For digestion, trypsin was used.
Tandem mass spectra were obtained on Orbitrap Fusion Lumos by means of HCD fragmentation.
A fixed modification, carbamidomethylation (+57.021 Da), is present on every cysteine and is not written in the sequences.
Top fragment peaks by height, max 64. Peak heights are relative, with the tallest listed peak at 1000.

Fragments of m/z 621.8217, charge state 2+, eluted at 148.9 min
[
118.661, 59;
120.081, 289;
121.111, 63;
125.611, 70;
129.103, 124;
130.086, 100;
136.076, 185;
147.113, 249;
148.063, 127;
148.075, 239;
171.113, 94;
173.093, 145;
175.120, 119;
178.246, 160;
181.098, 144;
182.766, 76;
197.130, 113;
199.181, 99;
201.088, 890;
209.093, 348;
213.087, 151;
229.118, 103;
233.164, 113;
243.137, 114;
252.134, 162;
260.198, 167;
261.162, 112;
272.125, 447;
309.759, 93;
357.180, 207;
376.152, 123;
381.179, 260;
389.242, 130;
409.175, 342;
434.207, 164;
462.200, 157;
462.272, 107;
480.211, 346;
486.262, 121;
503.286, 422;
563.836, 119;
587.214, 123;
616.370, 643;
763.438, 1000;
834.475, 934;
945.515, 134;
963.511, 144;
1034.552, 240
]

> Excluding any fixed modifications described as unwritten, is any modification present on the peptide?
Yes. Modification list: cyclisation to pyroglutamate on the N-terminus.

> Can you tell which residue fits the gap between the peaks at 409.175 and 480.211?
Observed 71.036, residue mass 71.037, matched to alanine (A).

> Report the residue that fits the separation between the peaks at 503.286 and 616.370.
The spacing of 113.084 matches leucine or isoleucine (L/I), whose residue mass is 113.084.

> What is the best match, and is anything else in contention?
(pyro)-QPAEAFLNELK (prob. 99%)

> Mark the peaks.
y6	763.438
y7	834.475
int. AE	201.088
y5	616.370
int. AEA	272.125
y4	503.286
b2	209.093
b5	480.211
b4	409.175
imm F	120.081
a4	381.179
y1	147.113
y9	1034.552
int. LNE	357.180
y2	260.198
a3	252.134
b5-H2O	462.200
int. AE-CO	173.093
y8	963.511
a2	181.098
y8-H2O	945.515
y3	389.242
y1-H2O	129.103
y4-NH3	486.262
int. EL	243.137
int. FL-CO	233.164
int. FL	261.162
y1-NH3	130.086

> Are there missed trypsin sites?
No.

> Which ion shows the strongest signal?
m/z 763.438 represents y6, namely the last 6 residues (FLNELK), charge 1+.